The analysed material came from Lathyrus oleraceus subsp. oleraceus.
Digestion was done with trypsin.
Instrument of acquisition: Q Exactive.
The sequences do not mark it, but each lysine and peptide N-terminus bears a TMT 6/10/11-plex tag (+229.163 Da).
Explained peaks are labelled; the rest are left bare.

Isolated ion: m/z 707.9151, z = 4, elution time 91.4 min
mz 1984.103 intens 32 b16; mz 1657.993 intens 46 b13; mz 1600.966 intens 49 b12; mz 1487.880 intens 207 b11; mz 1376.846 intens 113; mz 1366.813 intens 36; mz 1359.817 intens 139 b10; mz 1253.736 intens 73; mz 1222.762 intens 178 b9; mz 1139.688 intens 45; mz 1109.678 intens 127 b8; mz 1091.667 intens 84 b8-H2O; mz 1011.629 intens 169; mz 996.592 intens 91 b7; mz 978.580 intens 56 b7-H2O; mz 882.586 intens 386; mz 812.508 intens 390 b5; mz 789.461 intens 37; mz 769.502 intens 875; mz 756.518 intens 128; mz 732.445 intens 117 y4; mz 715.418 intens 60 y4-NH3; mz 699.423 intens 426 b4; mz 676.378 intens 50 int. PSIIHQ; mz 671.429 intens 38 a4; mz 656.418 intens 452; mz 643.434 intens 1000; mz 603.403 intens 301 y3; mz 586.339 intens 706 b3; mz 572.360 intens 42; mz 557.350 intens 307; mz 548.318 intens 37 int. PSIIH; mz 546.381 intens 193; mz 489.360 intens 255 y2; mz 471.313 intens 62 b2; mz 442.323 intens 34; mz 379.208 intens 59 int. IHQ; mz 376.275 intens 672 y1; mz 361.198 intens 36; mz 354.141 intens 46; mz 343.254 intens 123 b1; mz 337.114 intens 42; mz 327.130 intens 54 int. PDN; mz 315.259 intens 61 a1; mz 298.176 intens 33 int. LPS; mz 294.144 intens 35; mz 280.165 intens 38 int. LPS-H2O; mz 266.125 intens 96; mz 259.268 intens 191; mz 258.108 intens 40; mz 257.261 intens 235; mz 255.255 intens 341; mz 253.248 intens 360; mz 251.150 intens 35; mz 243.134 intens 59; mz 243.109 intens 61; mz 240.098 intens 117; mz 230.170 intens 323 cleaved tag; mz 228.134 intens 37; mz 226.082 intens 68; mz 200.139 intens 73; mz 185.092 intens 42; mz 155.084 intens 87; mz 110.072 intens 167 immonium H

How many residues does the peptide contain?
21 residues.

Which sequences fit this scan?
{"LQDILPSIIHQLGPDNLENLK": "very high"}
Apparently also in the isolation window: IVDVLIEQNIIPGIK, charge 3, m/z 708.12; its peaks: b2 (442.323), y3 (546.381), b3 (557.350), y4 (643.434), b4 (656.418), y5 (756.518), b5 (769.502), b6 (882.586), b7 (1011.629), b8 (1139.688), b9 (1253.736), b10 (1366.813)